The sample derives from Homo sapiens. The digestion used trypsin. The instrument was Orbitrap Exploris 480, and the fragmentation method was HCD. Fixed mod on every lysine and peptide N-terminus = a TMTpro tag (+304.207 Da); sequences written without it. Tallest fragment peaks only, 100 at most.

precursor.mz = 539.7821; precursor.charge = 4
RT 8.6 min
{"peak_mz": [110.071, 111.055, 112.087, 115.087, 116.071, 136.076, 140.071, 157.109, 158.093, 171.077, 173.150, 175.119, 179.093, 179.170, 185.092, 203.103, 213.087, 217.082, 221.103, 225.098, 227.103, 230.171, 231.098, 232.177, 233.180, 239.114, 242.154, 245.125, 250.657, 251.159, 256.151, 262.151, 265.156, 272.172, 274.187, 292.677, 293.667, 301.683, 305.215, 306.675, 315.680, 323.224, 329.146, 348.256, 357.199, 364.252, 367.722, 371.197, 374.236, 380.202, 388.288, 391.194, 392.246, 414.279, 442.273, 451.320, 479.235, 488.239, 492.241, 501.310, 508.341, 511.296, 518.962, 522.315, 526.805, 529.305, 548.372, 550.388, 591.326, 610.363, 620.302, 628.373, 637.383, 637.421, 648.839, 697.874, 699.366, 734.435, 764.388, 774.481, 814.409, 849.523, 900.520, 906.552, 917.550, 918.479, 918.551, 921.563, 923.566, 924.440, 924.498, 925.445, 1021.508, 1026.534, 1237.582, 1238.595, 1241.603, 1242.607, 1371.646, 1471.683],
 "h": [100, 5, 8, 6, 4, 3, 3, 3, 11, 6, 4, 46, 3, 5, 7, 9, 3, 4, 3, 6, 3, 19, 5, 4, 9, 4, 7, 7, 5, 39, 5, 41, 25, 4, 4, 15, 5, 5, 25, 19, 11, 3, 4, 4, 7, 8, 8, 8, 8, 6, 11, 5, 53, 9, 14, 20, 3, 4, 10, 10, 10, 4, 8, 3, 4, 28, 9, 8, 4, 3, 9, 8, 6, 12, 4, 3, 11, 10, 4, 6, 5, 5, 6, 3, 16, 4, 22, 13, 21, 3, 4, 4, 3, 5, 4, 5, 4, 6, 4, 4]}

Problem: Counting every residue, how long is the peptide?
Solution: The peptide is 13 residues long.

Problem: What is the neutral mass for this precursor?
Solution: 2155.099 Da. Working: subtract the proton mass 1.00728 from the m/z, then multiply by 4.

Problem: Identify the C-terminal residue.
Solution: Arginine (R).

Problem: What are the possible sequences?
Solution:
#1 SHTETDEKQTESR (confident, 99%)

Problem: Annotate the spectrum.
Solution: [(110.071, "immonium H"), (392.246, "b(1)"), (175.119, "y(1)"), (262.151, "y(2)"), (529.305, "b(2)"), (305.215, "intact tag"), (265.156, "b(2)^2+"), (306.675, "b(3)-H2O^2+"), (158.093, "y(1)-NH3"), (699.366, "y(9)^2+"), (315.680, "b(3)^2+"), (492.241, "y(4)"), (501.310, "a(2)"), (620.302, "y(5)"), (203.103, "internal TE-CO"), (112.087, "immonium R-NH3"), (364.252, "a(1)"), (371.197, "b(4)-H2O^2+"), (245.125, "y(2)-NH3"), (380.202, "b(4)^2+"), (231.098, "internal TE"), (256.151, "b(2)-H2O^2+"), (391.194, "y(3)"), (814.409, "y(11)^2+"), (526.805, "y(6)^2+"), (511.296, "b(2)-H2O"), (488.239, "b(6)^2+"), (591.326, "y(7)^2+"), (217.082, "internal TD"), (648.839, "y(8)^2+"), (239.114, "internal HT"), (479.235, "b(6)-H2O^2+"), (157.109, "y(1)-H2O"), (213.087, "internal TE-H2O"), (221.103, "internal HT-H2O")]